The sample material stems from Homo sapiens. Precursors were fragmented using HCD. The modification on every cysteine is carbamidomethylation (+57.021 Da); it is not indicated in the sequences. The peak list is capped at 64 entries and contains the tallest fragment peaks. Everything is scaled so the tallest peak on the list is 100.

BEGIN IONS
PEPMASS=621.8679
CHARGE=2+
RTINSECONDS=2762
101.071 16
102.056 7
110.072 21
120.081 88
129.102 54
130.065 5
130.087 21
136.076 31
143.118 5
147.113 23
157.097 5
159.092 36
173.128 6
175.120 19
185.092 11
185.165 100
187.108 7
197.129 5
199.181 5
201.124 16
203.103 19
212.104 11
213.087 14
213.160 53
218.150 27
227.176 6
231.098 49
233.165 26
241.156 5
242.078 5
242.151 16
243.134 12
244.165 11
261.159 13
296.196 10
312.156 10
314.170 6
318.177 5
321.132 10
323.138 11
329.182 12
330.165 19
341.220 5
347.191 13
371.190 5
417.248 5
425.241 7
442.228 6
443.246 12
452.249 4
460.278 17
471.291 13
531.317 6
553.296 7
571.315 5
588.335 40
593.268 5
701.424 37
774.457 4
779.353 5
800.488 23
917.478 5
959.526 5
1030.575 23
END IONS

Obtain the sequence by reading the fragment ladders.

The precursor has m/z 621.8679 and charge 2+, which gives a neutral mass of 1241.721 Da.

Beginning at water plus a proton (19.018), read the y ions from the C-terminus:
y1 147.113: +128.095 = K
y2 218.150: +71.037 = A
y3 347.191: +129.041 = E
y4 460.278: +113.087 = L/I
y5 531.317: +71.039 = A
y6 588.335: +57.018 = G
y7 701.424: +113.089 = L/I
y8 800.488: +99.064 = V
y10 1030.575: +230.087 = a gap that could be E + T
Spacing between the final y ion and MH+: 212.15 = a gap that could be L/I + V

Reading from the N-terminal end, the b series starts at a proton (1.007):
b2 213.160: +212.153 = a gap that could be L/I + V
b4 443.246: +230.086 = a gap that could be E + T

These steps get as far as [212.153][230.086]VLGALEAK, leaving the gaps open. Leu and Ile weigh the same, so both are written L.

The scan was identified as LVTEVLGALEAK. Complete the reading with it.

Gap 212.153 -> LV (212.152)
Gap 230.086 -> TE (230.090)
Whole peptide: calculated 1241.723 Da, measured 1241.721.

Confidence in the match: 99%
Ions assigned: imm E = 102.056, y1-18 = 129.102, y1-17 = 130.087, y1 = 147.113, a2 = 185.165, y2-17 = 201.124, int(TE-28) = 203.103, int(TE-18) = 213.087, b2 = 213.160, y2 = 218.150, int(TE) = 231.098, int(LGA) = 242.151, int(LE) = 243.134, b3-18 = 296.196, int(ALE) = 314.170, y3-18 = 329.182, y3-17 = 330.165, int(VLGA) = 341.220, y3 = 347.191, int(GALE) = 371.190, b4-18 = 425.241, b4 = 443.246, y4 = 460.278, y5 = 531.317, y6-17 = 571.315, y6 = 588.335, y7 = 701.424, y8 = 800.488, y10 = 1030.575